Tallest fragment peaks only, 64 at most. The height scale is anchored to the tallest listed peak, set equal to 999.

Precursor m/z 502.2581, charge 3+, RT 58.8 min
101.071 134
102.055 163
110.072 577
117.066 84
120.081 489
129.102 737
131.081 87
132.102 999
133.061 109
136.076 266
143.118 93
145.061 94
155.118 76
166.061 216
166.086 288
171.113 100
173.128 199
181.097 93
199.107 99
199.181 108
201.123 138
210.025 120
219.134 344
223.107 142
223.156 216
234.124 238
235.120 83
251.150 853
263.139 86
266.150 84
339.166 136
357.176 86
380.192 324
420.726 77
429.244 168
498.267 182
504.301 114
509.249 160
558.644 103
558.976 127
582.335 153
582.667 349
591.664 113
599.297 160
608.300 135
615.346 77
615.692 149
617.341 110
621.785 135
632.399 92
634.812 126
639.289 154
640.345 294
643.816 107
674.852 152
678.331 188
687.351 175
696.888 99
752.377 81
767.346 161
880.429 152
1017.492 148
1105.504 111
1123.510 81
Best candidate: LHEMQIQHPTASL [very high]
Calculated mass: 1503.7504 Da
Backbone bonds with an ion: 9 of 12
Protein match: T-complex protein 1 subunit zeta (CCT6A, P40227)
Order taken from the database: L1-H2, M4-Q5, P9-T10
Annotated peaks:
| m/z | ion |
|---|---|
| 132.102 | y1 +L |
| 219.134 | y2 +S |
| 251.150 | b2 +LH |
| 380.192 | b3 +E |
| 639.289 | b5 +MQ |
| 752.377 | b6 +I |
| 880.429 | b7 +Q |
| 1017.492 | b8 +H |
| 509.249 | b8(2+) |
| 608.300 | b10(2+) +PT |
| 643.816 | b11(2+) +A |
| 201.123 | y2-18 |
| 599.297 | b10-18(2+) |
| 634.812 | b11-18(2+) |
| 678.331 | b12-18(2+) |
| 223.156 | a2 |
| 357.176 | int. PTAS |
| 101.071 | Imm-Q |
| 102.055 | Imm-E |
| 110.072 | Imm-H |

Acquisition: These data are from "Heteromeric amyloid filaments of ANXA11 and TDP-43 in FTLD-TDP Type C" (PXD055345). Organism(s): Homo sapiens. Conditions of this sample: material: prefrontal cortex, sarkosyl-insoluble filament extract; clinical group: FTLD-TDP type C; extract: sarkosyl-insoluble, chymotrypsin digest; fraction: 4. Digested with chymotrypsin. Instrument used: Q Exactive Plus. Fragmentation used: HCD.